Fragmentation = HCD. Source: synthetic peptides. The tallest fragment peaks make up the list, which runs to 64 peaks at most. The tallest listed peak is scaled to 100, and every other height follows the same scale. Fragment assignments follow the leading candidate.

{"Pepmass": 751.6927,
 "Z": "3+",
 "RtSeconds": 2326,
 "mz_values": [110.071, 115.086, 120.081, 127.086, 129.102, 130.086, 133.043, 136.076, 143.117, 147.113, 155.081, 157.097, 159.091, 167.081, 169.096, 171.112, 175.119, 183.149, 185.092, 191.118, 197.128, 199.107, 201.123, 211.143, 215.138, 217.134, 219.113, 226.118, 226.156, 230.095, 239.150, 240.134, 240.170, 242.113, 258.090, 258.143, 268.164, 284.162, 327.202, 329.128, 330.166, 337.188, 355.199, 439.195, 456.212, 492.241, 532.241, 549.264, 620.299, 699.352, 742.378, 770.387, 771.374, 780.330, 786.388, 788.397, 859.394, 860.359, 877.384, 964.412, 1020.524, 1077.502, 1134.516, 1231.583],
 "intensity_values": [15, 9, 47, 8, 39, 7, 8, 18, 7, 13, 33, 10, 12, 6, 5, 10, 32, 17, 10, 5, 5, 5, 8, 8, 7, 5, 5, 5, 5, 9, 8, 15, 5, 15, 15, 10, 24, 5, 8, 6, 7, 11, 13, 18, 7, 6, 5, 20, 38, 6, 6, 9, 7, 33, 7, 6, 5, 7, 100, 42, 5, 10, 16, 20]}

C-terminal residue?
Residue: arginine (R).

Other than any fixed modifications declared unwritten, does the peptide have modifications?
Yes. Modification entry: carbamidomethylation on C15.

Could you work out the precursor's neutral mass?
2252.056 Da, from (m/z − 1.00728) × 3.

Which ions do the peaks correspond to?
175.12 -> y1 | 492.24 -> y4 | 549.26 -> y5 | 620.30 -> y6 | 780.33 -> y7 | 877.38 -> y8 | 439.20 -> y8^2 | 964.41 -> y9 | 1077.50 -> y10 | 1134.52 -> y11 | 1231.58 -> y12 | 788.40 -> b7 | 532.24 -> y5-NH3 | 860.36 -> y8-NH3 | 239.15 -> b2-H2O | 240.13 -> b2-NH3 | 120.08 -> b2-H2O^2 | 456.21 -> b4-NH3 | 699.35 -> b6-H2O | 770.39 -> b7-H2O | 771.37 -> b7-NH3 | 127.09 -> int. PG-CO | 143.12 -> int. GL-CO | 155.08 -> int. PG | 157.10 -> int. SP-CO | 167.08 -> int. SP-H2O | 171.11 -> int. GL | 185.09 -> int. SP | 191.12 -> int. AF-CO | 201.12 -> int. LS | 219.11 -> int. AF | 230.10 -> int. PC(cam)-CO | 242.11 -> int. SPG | 258.09 -> int. PC(cam) | 258.14 -> int. GLS | 268.16 -> int. PGL | 329.13 -> int. PC(cam)A | 330.17 -> int. TDL | 355.20 -> int. SPGL | 133.04 -> imm. C(cam)

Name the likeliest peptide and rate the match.
QKTDLMAFSPGLSPC(cam)AGSTER, 99%

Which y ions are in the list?
y1, y4, y5, y6, y7, y8, y9, y10, y11 and y12.

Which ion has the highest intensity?
The ion y8 accounts for m/z 877.384: the last 8 residues (PCAGSTER), charge 1+.

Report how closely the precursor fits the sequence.
The calculated m/z comes out at 751.6928, for an error of -0.1 ppm.

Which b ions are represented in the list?
b7.